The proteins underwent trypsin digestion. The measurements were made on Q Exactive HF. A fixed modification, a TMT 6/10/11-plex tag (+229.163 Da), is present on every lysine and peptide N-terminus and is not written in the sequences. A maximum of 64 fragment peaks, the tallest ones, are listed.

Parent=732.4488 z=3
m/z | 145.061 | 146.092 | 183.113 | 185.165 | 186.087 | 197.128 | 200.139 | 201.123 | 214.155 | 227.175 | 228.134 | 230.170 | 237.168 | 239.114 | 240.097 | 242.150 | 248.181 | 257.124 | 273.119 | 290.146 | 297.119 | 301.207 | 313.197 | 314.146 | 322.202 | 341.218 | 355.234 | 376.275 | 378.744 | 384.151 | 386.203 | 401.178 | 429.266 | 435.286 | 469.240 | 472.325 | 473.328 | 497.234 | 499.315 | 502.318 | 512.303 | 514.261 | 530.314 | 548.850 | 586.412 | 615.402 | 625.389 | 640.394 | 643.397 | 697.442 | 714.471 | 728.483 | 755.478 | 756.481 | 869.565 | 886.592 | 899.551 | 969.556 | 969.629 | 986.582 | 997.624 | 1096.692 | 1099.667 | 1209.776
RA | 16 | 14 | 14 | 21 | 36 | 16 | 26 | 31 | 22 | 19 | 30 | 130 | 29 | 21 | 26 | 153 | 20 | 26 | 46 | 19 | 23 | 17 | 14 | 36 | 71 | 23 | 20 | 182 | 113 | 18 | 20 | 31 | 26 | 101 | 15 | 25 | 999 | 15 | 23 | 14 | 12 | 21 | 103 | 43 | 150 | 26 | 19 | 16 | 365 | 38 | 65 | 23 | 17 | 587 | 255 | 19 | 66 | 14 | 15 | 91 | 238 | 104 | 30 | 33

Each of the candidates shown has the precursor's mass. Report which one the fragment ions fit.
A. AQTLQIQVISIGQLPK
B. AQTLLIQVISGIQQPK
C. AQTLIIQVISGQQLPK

C, that is, AQTLIIQVISGQQLPK.

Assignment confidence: firm
Peaks accounted for:
int SG	145.061
int IS-H2O	183.113
int GQ	186.087
int QV-CO	200.139
int IS	201.123
int IQ-CO	214.155
int LI	227.175
int QV	228.134
tag ion	230.170
y2++	237.168
int IQ	242.150
int QQ	257.124
int SGQ	273.119
b1	301.207
int GQQ	314.146
int IQV	341.218
int IIQ	355.234
y1	376.275
int ISGQ	386.203
int SGQQ	401.178
b2	429.266
y2	473.328
a3	502.318
b3-H2O	512.303
b3	530.314
y3	586.412
a4	615.402
b4-H2O	625.389
b4	643.397
y4-NH3	697.442
y4	714.471
a5	728.483
b5	756.481
b6	869.565
y6	899.551
y7-NH3	969.556
a7	969.629
y7	986.582
b7	997.624
b8	1096.692
y8	1099.667
b9	1209.776